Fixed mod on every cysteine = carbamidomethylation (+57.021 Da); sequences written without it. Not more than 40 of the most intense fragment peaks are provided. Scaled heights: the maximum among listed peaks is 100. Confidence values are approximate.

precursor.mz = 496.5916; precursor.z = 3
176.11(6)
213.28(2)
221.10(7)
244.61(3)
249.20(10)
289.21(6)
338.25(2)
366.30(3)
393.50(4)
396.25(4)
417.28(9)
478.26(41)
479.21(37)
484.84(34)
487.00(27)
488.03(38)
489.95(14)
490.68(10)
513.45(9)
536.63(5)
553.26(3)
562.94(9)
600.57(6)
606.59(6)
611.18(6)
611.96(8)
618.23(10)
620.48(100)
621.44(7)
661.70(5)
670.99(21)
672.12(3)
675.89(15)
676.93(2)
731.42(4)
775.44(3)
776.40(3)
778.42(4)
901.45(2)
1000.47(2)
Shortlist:
- FTDVIHSTVAQGGR | 0.99
Mods: none
Molecular formula: C64H102N20O21
Theoretical neutral mass: 1486.7528 Da
Matched intensity: 49%
Backbone bonds with an ion: 9 of 13
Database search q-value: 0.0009
Residues the ladder does not order: I5-H6, S7-T8, G12-R14
Explained peaks: 221.10 (a2); 249.20 (b2); 289.21 (y3); 417.28 (y4); 488.03 (y5); 490.68 (precursor-H2O^3); 513.45 (y10^2); 536.63 (b10^2); 562.94 (y11^2); 600.57 (b11^2); 620.48 (y12^2); 670.99 (y13^2); 775.44 (y8); 901.45 (b8); 1000.47 (b9)

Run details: The sample derives from Arabidopsis thaliana. Protease for the digest: trypsin. What were the spectra measured on? LTQ Orbitrap Velos. Fragment tolerance: 0.5 m/z.